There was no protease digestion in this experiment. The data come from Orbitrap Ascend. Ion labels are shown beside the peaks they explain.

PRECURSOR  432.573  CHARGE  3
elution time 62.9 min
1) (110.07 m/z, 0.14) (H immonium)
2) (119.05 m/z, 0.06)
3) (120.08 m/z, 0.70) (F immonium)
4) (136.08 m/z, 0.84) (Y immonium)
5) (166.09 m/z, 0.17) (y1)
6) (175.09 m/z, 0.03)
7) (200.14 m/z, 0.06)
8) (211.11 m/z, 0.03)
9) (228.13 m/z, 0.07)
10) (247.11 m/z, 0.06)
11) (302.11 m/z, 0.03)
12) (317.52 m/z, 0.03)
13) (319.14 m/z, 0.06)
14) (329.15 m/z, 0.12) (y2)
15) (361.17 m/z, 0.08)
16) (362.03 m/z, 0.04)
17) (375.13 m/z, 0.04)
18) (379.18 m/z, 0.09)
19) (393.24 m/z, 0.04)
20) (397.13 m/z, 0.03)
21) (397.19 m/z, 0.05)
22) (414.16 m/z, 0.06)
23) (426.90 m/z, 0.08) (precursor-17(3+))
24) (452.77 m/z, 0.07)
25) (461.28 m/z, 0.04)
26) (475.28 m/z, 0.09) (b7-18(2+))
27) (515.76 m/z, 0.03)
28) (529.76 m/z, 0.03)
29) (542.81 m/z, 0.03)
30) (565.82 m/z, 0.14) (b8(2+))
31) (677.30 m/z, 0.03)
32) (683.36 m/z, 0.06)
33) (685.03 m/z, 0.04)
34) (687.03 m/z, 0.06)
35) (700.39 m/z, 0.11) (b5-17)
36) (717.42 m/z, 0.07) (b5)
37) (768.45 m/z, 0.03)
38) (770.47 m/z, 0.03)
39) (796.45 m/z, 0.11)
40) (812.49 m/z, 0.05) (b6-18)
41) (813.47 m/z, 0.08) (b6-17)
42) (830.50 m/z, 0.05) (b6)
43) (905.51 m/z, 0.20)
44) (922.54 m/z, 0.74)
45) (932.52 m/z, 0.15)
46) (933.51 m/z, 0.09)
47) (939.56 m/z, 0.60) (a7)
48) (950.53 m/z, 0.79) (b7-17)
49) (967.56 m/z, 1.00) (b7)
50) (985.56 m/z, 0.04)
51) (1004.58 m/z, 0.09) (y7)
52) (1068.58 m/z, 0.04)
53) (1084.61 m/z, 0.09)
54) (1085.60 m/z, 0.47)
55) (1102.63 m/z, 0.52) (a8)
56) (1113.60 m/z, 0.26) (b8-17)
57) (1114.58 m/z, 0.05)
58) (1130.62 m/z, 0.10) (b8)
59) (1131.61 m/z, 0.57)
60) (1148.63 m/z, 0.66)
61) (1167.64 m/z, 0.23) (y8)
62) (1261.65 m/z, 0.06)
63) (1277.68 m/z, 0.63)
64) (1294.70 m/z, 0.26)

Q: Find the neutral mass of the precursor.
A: 1294.697 Da, where the mass equals 3 times (m/z − 1.00728).

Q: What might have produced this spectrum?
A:
- QYLRRLHYF, probability 99%

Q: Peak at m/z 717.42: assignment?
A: The signal at m/z 717.42 is annotated b5: the first 5 residues (QYLRR), charge 1+.

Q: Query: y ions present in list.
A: y1, y2, y7 and y8.

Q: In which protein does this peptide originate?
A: Ras GTPase-activating-like protein IQGAP3 (IQGAP3, Q86VI3), residues 809 to 817.

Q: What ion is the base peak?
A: The peak at m/z 967.56 is assigned to b7, which represents the first 7 residues (QYLRRLH), charge 1+.